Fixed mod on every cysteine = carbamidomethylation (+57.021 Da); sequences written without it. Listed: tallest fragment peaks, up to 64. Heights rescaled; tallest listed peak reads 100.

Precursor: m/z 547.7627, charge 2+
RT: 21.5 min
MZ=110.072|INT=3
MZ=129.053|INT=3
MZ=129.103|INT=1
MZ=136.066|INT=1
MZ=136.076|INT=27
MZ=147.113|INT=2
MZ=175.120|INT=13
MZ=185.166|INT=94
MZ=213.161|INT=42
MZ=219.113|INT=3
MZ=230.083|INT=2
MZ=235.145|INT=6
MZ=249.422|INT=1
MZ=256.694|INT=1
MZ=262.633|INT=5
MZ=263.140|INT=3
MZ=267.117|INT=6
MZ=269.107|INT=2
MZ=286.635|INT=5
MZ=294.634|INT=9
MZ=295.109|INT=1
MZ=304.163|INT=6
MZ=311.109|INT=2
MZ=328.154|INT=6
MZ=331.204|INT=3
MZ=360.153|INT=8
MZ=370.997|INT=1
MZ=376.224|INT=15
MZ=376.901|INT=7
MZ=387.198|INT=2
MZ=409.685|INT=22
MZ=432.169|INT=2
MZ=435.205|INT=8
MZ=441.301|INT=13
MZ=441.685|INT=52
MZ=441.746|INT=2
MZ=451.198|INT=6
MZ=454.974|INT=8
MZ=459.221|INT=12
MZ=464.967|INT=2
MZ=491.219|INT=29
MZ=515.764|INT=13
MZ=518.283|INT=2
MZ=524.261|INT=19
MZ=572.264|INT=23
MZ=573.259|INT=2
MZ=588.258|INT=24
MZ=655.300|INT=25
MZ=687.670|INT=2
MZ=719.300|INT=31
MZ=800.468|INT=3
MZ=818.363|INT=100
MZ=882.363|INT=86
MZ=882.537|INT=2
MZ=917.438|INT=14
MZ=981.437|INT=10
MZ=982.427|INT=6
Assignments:
175.12: y1
304.16: y2
451.20: y3
588.26: y4
294.63: y4 2+
719.30: y5
360.15: y5 2+
882.36: y6
441.69: y6 2+
981.44: y7
491.22: y7 2+
213.16: b2
376.22: b3
387.20: y3-CH4SO
524.26: y4-CH4SO
262.63: y4-CH4SO 2+
655.30: y5-CH4SO
328.15: y5-CH4SO 2+
818.36: y6-CH4SO
409.69: y6-CH4SO 2+
917.44: y7-CH4SO
459.22: y7-CH4SO 2+
185.17: a2
515.76: parent-CH4SO 2+
235.15: internal-VY-CO
263.14: internal-VY
269.11: internal-MH
432.17: internal-YMH
110.07: H immonium
136.08: Y immonium
Best match: IVYMHM(+15.99)ER, probability 0.75 or IVYM(+15.99)HMER, probability 0.25
Protein: Regulator of G-protein signaling 13 (RGS13, O14921)
Location: 127-134
Observed mass: 1093.511 Da

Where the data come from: The sample derives from Homo sapiens. The protease used was trypsin. Peptide fragmentation: HCD.